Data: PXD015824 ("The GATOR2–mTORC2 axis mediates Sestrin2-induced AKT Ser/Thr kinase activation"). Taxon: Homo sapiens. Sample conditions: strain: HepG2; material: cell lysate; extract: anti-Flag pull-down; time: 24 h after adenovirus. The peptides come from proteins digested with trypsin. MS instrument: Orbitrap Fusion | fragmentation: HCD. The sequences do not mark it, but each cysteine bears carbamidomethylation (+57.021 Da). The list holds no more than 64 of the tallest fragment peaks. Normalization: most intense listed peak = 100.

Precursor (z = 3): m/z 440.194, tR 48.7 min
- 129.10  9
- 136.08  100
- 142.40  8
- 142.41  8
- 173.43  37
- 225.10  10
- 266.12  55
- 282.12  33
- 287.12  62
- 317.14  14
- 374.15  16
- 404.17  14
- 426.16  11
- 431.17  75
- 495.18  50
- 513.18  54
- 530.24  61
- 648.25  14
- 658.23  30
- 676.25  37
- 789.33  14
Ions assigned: 287.12: y2 | 374.15: y3 | 431.17: y4 | 530.24: y5 | 266.12: b2 | 426.16: b3 | 513.18: b4 | 676.25: b5 | 789.33: b6 | 495.18: b4-H2O | 658.23: b5-H2O | 648.25: a5 | 225.10: int. SH | 282.12: int. GSH | 136.08: immonium Y
Peptide call: HQCSYLVGSHM, 0.99
Modified residues: only the fixed ones
Theoretical neutral mass: 1317.5594 Da
Intensity explained: 87%
Bond coverage: 8 of 10
Source protein: Sestrin-2 (SESN2, P58004)
Location: 123-133
Taxon: Homo sapiens
Specificity: one end was not made by the enzyme